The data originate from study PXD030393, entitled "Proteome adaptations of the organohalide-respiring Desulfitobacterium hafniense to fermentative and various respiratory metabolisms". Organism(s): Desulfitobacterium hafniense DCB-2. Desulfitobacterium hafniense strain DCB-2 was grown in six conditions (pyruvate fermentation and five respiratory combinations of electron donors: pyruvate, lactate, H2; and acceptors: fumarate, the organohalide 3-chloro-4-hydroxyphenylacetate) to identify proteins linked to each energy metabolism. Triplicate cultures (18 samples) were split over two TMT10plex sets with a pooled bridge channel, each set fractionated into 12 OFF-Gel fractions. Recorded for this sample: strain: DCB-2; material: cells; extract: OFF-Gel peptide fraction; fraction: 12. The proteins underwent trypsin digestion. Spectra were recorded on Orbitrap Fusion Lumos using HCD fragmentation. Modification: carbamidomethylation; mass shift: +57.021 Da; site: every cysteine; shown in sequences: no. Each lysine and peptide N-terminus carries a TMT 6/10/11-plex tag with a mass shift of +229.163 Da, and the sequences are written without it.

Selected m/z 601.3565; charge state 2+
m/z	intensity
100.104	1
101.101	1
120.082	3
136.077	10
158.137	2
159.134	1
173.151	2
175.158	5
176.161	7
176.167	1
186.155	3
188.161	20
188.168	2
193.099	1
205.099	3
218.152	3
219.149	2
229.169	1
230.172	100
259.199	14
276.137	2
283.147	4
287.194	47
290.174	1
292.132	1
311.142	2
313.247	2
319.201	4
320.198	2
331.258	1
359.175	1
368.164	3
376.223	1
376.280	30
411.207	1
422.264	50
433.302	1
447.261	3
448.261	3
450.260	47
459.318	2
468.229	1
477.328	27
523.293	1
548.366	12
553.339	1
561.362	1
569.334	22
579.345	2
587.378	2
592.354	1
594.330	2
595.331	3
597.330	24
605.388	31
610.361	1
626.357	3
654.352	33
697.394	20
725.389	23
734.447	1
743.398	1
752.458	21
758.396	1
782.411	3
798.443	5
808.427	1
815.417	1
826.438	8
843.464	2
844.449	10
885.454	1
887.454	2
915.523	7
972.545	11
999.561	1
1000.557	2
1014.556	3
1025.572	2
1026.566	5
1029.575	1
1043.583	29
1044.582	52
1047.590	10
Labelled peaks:
376.28: y(1)
477.33: y(2)
548.37: y(3)
605.39: y(4)
752.46: y(5)
915.52: y(6)
287.19: b(1)
450.26: b(2)
597.33: b(3)
654.35: b(4)
725.39: b(5)
826.44: b(6)
459.32: y(2)-18
587.38: y(4)-18
734.45: y(5)-18
808.43: b(6)-18
259.20: a(1)
422.26: a(2)
569.33: a(3)
626.36: a(4)
697.39: a(5)
798.44: a(6)
592.35: precursor-18^2
205.10: int FG
276.14: int FGA
283.15: int YF-28
311.14: int YF
368.16: int YFG
120.08: imm F
136.08: imm Y
230.17: cleaved tag
Best hit: GYFGATK [secure]
Mods: only the fixed ones; Chemical formula: C51[13C]8H90N10[15N]2O14; Theoretical neutral mass: 1200.6909 Da; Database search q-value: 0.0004; Organism: Desulfitobacterium hafniense; Neutral mass: 1200.698 Da